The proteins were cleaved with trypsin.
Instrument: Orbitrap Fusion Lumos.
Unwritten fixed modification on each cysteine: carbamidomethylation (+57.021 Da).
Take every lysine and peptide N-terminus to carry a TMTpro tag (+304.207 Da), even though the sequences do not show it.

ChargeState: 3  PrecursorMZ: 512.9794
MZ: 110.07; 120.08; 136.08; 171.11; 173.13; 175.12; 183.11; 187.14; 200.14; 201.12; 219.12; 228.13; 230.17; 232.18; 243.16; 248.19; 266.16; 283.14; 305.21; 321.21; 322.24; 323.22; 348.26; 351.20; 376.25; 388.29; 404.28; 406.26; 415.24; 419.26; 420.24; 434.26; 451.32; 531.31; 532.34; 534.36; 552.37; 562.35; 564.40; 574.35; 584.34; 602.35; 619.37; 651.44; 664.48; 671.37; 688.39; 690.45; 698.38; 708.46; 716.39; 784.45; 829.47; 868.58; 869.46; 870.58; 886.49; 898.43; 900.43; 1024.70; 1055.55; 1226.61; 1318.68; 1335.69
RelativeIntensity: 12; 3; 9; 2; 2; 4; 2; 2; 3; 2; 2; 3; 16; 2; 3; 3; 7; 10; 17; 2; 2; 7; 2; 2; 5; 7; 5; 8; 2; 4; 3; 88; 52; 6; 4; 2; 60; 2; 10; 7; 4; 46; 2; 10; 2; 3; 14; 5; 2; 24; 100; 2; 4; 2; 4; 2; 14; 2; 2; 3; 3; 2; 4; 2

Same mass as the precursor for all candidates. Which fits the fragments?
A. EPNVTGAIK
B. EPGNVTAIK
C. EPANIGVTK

Option: C; peptide: EPANIGVTK. b and y ions matched: 4 for A, 4 for B and 10 for C.

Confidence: 0.99
Peak annotations: 451.32 -> y(1) | 552.37 -> y(2) | 651.44 -> y(3) | 708.46 -> y(4) | 434.26 -> b(1) | 531.31 -> b(2) | 602.35 -> b(3) | 716.39 -> b(4) | 829.47 -> b(5) | 886.49 -> b(6) | 534.36 -> y(2)-H2O | 690.45 -> y(4)-H2O | 584.34 -> b(3)-H2O | 698.38 -> b(4)-H2O | 869.46 -> b(6)-NH3 | 406.26 -> a(1) | 574.35 -> a(3) | 688.39 -> a(4) | 171.11 -> int(IG) | 173.13 -> int(VT-CO) | 183.11 -> int(VT-H2O) | 200.14 -> int(NI-CO) | 201.12 -> int(VT) | 228.13 -> int(NI) | 283.14 -> int(PAN) | 305.21 -> whole tag